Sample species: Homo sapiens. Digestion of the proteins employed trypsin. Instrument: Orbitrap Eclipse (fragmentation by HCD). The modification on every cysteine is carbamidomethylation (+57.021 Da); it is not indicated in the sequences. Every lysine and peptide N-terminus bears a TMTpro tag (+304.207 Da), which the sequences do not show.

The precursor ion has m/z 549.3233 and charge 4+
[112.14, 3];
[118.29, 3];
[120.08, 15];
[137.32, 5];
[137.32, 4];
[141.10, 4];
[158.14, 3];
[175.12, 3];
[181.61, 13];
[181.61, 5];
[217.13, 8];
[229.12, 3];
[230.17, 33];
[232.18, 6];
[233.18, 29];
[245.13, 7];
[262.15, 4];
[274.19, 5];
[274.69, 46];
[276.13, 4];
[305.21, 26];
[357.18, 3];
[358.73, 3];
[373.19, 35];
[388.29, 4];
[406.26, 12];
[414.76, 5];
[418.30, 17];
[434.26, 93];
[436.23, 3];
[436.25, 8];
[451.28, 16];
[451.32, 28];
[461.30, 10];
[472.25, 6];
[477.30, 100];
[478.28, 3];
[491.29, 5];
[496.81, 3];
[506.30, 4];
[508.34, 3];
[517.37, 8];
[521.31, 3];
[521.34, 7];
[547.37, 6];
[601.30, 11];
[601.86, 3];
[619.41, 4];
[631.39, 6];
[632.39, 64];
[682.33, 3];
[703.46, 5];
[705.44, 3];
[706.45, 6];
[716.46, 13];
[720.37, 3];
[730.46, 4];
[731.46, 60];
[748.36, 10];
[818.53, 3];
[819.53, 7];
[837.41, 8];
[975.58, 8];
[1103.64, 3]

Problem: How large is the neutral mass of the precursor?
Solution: 2193.264 Da, which is the difference m/z − 1.00728 multiplied by 4.

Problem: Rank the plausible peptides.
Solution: {"LVDVPFQVEFPAPK": "99%"}

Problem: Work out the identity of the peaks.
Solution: b3 = 632.39; b4 = 731.46; y2^2 = 274.69; int. PFQ = 373.19; y1 = 451.32; tag ion = 305.21; b1 = 418.30; immonium F = 120.08; y4 = 716.46; int. PFQVE = 601.30; int. PFQVEF = 748.36; b6 = 975.58; b2 = 517.37; int. VPFQ = 472.25; a4 = 703.46; y3 = 619.41; b7 = 1103.64; int. QVE = 357.18; y4^2 = 358.73

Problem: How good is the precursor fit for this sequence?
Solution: Calculation gives m/z 549.3246, hence an error of -2.4 ppm.